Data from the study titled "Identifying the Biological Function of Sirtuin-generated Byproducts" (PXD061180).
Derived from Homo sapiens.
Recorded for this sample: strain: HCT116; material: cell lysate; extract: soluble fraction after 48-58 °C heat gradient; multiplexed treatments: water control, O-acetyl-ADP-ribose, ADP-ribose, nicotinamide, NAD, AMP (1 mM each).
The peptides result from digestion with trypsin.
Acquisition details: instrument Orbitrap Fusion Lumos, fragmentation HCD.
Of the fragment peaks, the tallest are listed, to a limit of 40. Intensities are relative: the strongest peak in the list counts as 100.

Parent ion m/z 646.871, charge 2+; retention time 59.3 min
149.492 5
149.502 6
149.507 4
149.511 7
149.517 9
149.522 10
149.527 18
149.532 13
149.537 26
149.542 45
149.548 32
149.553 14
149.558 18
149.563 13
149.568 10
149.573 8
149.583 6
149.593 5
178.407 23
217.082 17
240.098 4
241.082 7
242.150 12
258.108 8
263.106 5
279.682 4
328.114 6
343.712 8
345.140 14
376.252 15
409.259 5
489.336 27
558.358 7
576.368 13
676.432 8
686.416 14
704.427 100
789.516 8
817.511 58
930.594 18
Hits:
1. [TMTpro]-AISQILQES - 99%
PTMs: a TMTpro tag on the N-terminus
Intensity explained: 51%
Backbone bonds with an ion: 6 of 8
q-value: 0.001
Termini: one end was not made by the enzyme
Identified fragments: y2-H2O = 217.082, internal QE-H2O = 240.098, internal QI = 242.150, internal QE = 258.108, y3-H2O = 345.140, b1 = 376.252, b2 = 489.336, b3-H2O = 558.358, b3 = 576.368, a4 = 676.432, b4-H2O = 686.416, b4 = 704.427, a5 = 789.516, b5 = 817.511, b6 = 930.594